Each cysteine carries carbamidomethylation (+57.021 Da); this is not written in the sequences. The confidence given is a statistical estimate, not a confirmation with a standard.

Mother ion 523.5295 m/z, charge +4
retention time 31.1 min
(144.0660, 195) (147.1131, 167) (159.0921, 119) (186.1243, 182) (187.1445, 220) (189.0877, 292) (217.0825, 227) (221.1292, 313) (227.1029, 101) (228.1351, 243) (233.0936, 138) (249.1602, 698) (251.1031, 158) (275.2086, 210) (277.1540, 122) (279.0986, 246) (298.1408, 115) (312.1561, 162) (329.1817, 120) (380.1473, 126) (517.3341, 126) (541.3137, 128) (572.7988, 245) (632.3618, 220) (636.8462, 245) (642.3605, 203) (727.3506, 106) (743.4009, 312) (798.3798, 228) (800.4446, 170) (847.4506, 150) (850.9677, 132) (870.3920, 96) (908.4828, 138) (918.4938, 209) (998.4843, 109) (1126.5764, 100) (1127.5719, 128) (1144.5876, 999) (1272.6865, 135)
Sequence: LYDTLNVKPEASQDEIKK
Estimated probability: 99%
Alternative assignments: nothing close
Mods: none | Elemental formula: C92H151N23O32 | Calculated monoisotopic mass: 2090.0895 Da | Precursor mass error: -0.3 ppm | Share of listed intensity explained: 68% | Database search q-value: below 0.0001
Ions assigned: 147.1131 y1; 189.0877 internal DT-CO; 217.0825 internal DT; 227.1029 internal PE; 228.1351 internal LN; 249.1602 a2; 251.1031 internal YD-CO; 275.2086 y2; 277.1540 b2; 279.0986 internal YD; 298.1408 internal PEA; 329.1817 internal TLN; 380.1473 internal YDT; 517.3341 y4; 572.7988 y10++; 632.3618 y5; 636.8462 y11++; 743.4009 y13++; 847.4506 y7; 918.4938 y8; 1126.5764 y10-H2O; 1127.5719 y10-NH3; 1144.5876 y10; 1272.6865 y11

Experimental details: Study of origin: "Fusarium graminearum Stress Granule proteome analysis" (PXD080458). The material is from Fusarium graminearum. The sample: extract: stress granule-enriched fraction. The digestion used trypsin. The spectra were recorded on Q Exactive.